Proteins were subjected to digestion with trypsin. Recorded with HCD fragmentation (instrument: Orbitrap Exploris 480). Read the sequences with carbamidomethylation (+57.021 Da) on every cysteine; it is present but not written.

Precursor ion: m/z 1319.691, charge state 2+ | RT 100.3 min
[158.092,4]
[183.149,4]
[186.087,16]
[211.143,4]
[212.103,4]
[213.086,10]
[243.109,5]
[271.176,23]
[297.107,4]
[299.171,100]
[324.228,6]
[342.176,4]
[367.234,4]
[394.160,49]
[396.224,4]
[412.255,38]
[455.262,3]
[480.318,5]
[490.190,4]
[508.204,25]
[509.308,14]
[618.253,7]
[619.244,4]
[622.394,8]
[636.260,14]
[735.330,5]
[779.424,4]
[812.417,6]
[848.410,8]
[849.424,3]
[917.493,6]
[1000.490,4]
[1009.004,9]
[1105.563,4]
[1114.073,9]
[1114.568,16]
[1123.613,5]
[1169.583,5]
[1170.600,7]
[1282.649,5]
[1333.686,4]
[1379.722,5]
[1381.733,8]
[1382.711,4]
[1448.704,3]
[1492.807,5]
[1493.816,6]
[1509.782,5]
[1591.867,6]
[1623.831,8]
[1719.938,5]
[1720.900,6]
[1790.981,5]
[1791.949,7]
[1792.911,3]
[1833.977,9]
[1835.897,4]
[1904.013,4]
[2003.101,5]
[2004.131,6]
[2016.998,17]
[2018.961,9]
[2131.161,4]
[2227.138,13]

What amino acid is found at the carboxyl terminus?
Tyrosine (Y).

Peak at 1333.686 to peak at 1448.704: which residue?
The residue mass of aspartate (D) is 115.027, which matches the gap of 115.018.

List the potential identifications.
#1 NALLPLPQTEIDKSNGVLVQNPDY (confidence 99%)

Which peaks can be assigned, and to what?
299.171: b3
394.160: y3
412.255: b4
508.204: y4
271.176: a3
2016.998: y18
186.087: b2
1114.568: y20²⁺ isotope
509.308: b5
636.260: y5
2227.138: y20
213.086: int(PD)
1114.073: y20²⁺
1009.004: y18²⁺
622.394: b6
848.410: y7
1170.600: y21²⁺
618.253: y5-H2O
324.228: int(LLP)
735.330: y6
243.109: int(QN)
1790.981: b17
2003.101: b19
342.176: int(VQN)
158.092: a2
619.244: y5-NH3
1105.563: y20-NH3²⁺
2131.161: b20
211.143: int(LP)
212.103: int(NP)
1904.013: b18
490.190: y4-H2O
1333.686: y12
183.149: int(LP-CO)
297.107: y2
1000.490: y18-NH3²⁺
1448.704: y13
455.262: int(LVQN)

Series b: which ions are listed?
b2, b3, b4, b5, b6, b17, b18, b19 and b20.

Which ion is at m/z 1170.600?
Peak m/z 1170.600 -> y21²⁺: the last 21 residues (LPLPQTEIDKSNGVLVQNPDY), charge 2+.

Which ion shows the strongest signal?
The peak at m/z 299.171 is the ion b3, which here means the first 3 residues (NAL), charge 1+.

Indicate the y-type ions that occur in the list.
y2, y3, y4, y5, y6, y7, y12, y13, y18, y20 and y21.